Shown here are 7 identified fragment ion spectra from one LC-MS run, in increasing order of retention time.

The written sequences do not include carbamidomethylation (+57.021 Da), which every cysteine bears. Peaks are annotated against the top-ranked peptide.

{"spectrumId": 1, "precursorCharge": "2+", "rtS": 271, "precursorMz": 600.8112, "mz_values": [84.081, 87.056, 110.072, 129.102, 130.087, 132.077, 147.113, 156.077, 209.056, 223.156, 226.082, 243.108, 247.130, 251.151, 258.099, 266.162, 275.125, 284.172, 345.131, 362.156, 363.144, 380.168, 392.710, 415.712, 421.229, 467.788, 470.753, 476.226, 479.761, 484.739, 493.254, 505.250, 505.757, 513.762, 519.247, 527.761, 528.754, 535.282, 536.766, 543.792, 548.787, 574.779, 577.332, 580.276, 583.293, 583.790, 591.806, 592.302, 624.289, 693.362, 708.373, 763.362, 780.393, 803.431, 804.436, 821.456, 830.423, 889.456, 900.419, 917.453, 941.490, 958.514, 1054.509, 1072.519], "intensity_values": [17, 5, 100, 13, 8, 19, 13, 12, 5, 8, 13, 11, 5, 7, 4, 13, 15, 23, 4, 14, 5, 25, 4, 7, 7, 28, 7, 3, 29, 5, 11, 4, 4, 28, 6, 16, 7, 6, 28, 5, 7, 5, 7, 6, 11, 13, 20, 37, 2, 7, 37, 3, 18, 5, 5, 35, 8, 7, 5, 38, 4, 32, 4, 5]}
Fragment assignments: 147.113 y1 +K, 284.172 y2 +H, 421.229 y3 +H, 577.332 y4 +R, 708.373 y5 +M, 821.456 y6 +I, 958.514 y7 +H, 479.761 y7 2+, 543.792 y8 2+ +Q, 243.108 b2 +NQ, 380.168 b3 +H, 493.254 b4 +I, 247.130 b4 2+, 624.289 b5 +M, 780.393 b6 +R, 917.453 b7 +H, 1054.509 b8 +H, 527.761 b8 2+, 129.102 y1-H2O, 130.087 y1-NH3, 266.162 y2-H2O, 804.436 y6-NH3, 941.490 y7-NH3, 535.282 y8-NH3 2+, 226.082 b2-NH3, 362.156 b3-H2O, 363.144 b3-NH3, 476.226 b4-NH3, 763.362 b6-NH3, 900.419 b7-NH3, 519.247 b8-NH3 2+, 87.056 a1, 889.456 a7, 591.806 precursor-H2O 2+, 592.302 precursor-NH3 2+, 223.156 internal HI-CO, 251.151 internal HI, 275.125 internal HH, 84.081 immonium K-NH3, 110.072 immonium H
Proposed sequence: NQHIMRHHK (prob. 99%)
Modified residues: none
Cleavages seen: 8 of 8
Residues whose order the peaks leave open: none

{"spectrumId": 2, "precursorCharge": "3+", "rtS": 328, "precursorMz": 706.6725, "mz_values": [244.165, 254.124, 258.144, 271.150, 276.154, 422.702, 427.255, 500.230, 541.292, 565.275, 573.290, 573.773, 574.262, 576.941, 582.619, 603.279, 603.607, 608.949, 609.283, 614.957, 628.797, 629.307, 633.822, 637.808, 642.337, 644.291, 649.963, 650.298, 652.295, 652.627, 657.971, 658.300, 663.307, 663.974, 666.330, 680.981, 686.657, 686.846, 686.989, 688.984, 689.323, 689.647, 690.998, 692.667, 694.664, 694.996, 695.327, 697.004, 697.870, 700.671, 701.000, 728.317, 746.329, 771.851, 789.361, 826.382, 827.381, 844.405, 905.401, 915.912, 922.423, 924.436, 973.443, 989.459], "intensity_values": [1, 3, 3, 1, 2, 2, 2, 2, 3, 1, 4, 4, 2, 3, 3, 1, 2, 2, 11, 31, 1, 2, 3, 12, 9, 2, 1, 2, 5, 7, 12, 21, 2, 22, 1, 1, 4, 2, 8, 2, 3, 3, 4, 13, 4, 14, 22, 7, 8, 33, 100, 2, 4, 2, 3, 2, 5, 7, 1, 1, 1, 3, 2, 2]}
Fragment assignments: 276.154 y2 +EK, 746.329 y7, 989.459 y9 +SR, 573.290 y10 2+ +R, 637.808 y11 2+ +E, 789.361 y14 2+ +SSE, 924.436 y16 2+ +RN, 271.150 b2 +NR, 427.255 b3 +R, 541.292 b4 +N, 844.405 b7 +SSE, 422.702 b7 2+, 973.443 b8 +E, 565.275 b9 2+ +R, 686.846 b11 2+ +SR, 258.144 y2-H2O, 728.317 y7-H2O, 628.797 y11-H2O 2+, 629.307 y11-NH3 2+, 915.912 y16-NH3 2+, 254.124 b2-NH3, 826.382 b7-H2O, 827.381 b7-NH3, 700.671 precursor-H2O 3+, 701.000 precursor-NH3 3+
Proposed sequence: NRRNSSEERSRPNSGDEK (prob. 90%)
Modified residues: none
Cleavages seen: 8 of 17
Residues whose order the peaks leave open: N1-R2, S5-E7, S10-R11, P12-D16, E17-K18

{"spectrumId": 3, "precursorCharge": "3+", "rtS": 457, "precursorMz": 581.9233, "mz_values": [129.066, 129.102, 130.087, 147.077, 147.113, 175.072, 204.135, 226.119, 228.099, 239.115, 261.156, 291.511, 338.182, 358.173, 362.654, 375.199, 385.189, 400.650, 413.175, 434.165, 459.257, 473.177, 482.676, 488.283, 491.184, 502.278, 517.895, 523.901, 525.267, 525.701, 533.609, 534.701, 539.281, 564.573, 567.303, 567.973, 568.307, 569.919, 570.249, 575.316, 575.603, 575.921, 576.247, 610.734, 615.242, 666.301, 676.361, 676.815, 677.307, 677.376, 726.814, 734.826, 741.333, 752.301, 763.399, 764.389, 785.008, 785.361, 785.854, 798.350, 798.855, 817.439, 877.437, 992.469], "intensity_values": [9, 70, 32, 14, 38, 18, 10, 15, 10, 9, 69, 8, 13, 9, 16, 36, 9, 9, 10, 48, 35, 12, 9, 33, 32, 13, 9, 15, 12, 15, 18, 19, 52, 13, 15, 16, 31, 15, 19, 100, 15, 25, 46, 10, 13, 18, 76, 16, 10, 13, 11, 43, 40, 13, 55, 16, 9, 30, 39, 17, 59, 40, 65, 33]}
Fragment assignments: 147.113 y1 +K, 204.135 y2 +G, 261.156 y3 +G, 375.199 y4 +N, 488.283 y5 +L, 575.316 y6 +S, 676.361 y7 +T, 763.399 y8 +S, 877.437 y9 +N, 992.469 y10 +D, 666.301 y13 2+ +SDH, 734.826 y14 2+ +H, 785.361 y15 2+ +T, 523.901 y15 3+, 175.072 b2 +SS, 413.175 b4 +TH, 615.242 b6 +SD, 752.301 b7 +H, 434.165 b8 2+ +D, 491.184 b9 2+ +N, 534.701 b10 2+ +S, 129.102 y1-H2O, 130.087 y1-NH3, 358.173 y4-NH3, 482.676 b9-NH3 2+, 525.701 b10-H2O 2+, 147.077 a2, 575.921 precursor-H2O 3+, 576.247 precursor-NH3 3+, 239.115 internal TH
Proposed sequence: SSTHSDHDNSTSLNGGK (prob. 99%)
Modified residues: none
Cleavages seen: 14 of 16
Residues whose order the peaks leave open: S5-D6

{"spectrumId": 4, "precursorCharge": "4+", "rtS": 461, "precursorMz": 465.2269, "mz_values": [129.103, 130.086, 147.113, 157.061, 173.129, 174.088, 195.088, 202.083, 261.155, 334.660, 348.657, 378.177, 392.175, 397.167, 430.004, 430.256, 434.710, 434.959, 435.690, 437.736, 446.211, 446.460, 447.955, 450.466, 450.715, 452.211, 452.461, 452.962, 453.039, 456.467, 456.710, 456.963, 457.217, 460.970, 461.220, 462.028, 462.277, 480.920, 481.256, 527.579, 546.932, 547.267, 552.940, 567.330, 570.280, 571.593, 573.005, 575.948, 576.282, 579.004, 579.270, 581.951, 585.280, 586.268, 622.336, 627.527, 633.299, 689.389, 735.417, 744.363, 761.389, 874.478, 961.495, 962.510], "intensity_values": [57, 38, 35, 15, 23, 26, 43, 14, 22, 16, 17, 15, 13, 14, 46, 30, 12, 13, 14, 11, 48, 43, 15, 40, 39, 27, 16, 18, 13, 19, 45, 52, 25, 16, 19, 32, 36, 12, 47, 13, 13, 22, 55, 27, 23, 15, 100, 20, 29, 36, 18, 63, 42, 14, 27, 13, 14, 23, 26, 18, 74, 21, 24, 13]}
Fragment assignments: 147.113 y1 +K, 261.155 y2 +N, 761.389 y6, 874.478 y7 +I, 437.736 y7 2+, 481.256 y8 2+ +S, 480.920 y12 3+, 552.940 y14 3+ +SE, 581.951 y15 3+ +S, 202.083 b2 +NS, 129.103 y1-H2O, 130.086 y1-NH3, 744.363 y6-NH3, 174.088 a2, 460.970 precursor-NH3 4+, 461.220 precursor-NH3 4+ isotope
Proposed sequence: NSSEREGHSINTRENK (prob. 99%)
Modified residues: none
Cleavages seen: 8 of 15
Residues whose order the peaks leave open: S3-E4, R5-H8, N11-E14

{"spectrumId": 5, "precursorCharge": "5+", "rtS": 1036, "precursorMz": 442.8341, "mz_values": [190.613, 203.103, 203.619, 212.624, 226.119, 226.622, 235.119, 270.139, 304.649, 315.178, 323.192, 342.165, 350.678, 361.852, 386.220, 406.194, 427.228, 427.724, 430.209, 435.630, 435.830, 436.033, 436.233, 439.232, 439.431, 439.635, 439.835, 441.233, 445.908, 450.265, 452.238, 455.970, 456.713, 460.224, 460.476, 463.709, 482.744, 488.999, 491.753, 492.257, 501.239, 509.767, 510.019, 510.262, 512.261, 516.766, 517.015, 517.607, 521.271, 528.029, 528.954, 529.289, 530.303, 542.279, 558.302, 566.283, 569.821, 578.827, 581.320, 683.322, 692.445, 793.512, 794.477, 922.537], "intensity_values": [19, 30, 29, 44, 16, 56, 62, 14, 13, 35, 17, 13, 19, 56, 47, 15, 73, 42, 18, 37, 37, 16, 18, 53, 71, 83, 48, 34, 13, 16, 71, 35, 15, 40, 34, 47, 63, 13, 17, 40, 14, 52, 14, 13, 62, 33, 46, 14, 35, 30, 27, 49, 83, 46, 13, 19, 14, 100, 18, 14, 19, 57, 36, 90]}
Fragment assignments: 692.445 y5, 922.537 y7 +ET, 530.303 y8 2+ +H, 578.827 y9 2+ +P, 386.220 y9 3+, 528.954 y13 3+, 315.178 b3 +TGR, 452.238 b4 +H, 226.622 b4 2+, 270.139 b5 2+ +S, 683.322 b7 +SG, 342.165 b7 2+, 406.194 b8 2+ +Q, 463.709 b9 2+ +D, 430.209 b12 3+ +KPH, 569.821 y9-H2O 2+, 304.649 b6-H2O 2+, 439.232 precursor-H2O 5+, 439.431 precursor-NH3 5+, 492.257 internal KPHE, 439.635 precursor-NH3 5+ isotope, 439.835 precursor-NH3 5+ 2nd isotope, 529.289 y13 3+ isotope
Proposed sequence: TGRHSSGQDKPHETYRLLK (prob. 99%)
Modified residues: none
Cleavages seen: 11 of 18
Residues whose order the peaks leave open: T1-R3, E13-T14, Y15-K19

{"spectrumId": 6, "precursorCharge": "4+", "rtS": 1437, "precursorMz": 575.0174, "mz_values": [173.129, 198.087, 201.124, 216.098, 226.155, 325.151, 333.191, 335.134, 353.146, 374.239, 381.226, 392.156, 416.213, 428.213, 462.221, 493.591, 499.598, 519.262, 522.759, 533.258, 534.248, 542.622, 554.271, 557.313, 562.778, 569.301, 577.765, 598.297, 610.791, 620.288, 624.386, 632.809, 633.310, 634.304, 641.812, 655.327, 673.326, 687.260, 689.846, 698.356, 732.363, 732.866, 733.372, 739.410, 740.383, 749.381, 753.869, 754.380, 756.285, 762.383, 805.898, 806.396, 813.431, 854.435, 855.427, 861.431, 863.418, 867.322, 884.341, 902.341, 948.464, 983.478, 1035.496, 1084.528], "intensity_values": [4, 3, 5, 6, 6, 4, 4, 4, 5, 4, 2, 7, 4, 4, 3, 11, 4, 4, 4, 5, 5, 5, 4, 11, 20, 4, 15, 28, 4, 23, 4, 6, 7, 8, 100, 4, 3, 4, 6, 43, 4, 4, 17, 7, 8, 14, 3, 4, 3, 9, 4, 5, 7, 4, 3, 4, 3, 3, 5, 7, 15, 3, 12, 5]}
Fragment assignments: 519.262 y9 2+, 562.778 y10 2+ +S, 598.297 y11 2+ +A, 641.812 y12 2+ +S, 428.213 y12 3+, 698.356 y13 2+ +L, 762.383 y14 2+ +Q, 805.898 y15 2+ +S, 863.418 y16 2+ +D, 687.260 b8, 554.271 y10-NH3 2+, 632.809 y12-H2O 2+, 689.846 y13-NH3 2+, 753.869 y14-NH3 2+, 353.146 b4-H2O, 756.285 b9-H2O, 884.341 b10-H2O, 173.129 internal LS-CO, 198.087 internal SQ-H2O, 201.124 internal LS, 216.098 internal SQ, 416.213 internal SQLS, 633.310 y12-H2O 2+ isotope, 806.396 y15 2+ isotope
Proposed sequence: EGPSGSGDSQLSASSRSESGRMK (prob. 90%)
Modified residues: none
Cleavages seen: 8 of 22
Residues whose order the peaks leave open: E1-G7, S15-K23

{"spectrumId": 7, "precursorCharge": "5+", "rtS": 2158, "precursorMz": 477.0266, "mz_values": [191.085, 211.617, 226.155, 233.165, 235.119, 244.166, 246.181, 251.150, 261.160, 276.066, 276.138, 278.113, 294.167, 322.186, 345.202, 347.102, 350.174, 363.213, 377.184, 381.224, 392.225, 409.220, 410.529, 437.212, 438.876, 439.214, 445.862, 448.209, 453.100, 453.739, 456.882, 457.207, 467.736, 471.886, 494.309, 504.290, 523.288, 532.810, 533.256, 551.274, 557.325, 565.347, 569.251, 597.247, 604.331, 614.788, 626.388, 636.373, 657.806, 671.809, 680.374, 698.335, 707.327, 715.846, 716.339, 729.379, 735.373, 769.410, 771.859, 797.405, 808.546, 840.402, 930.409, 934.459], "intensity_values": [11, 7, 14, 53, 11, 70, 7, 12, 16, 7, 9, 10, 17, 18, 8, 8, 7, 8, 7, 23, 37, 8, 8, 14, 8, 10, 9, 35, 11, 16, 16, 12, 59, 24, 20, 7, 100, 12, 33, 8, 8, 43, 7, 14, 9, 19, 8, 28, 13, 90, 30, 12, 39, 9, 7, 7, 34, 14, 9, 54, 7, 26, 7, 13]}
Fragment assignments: 244.166 y2 +PK, 381.224 y3 +H, 494.309 y4 +L, 565.347 y5 +A, 680.374 y6 +D, 840.402 y7 +C, 294.167 b2 +RH, 211.617 b3 2+ +Q, 551.274 b4 +E, 276.138 b4 2+, 698.335 b5 +F, 797.405 b6 +V, 934.459 b7 +H, 467.736 b7 2+, 533.256 b8 2+ +M, 614.788 b9 2+ +Y, 671.809 b10 2+ +N, 448.209 b10 3+, 707.327 b11 2+ +A, 471.886 b11 3+, 226.155 y2-H2O, 363.213 y3-H2O, 769.410 a6, 235.119 internal HP, 251.150 internal LH, 276.066 internal CD, 278.113 internal YN, 322.186 internal ALH, 347.102 internal CDA, 437.212 internal DALH
Proposed sequence: RHQEFVHMYNAQCDALHPK (prob. 99%)
Modified residues: only the fixed ones
Cleavages seen: 16 of 18
Residues whose order the peaks leave open: R1-H2, P18-K19

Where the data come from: The sample was prepared from Homo sapiens. Recorded for this sample: strain: U2OS; treatment: hydroxyurea; time: 24 h; extract: His10-SUMO-2 conjugate purification (denaturing). Cleaved with trypsin. Frag. method: HCD.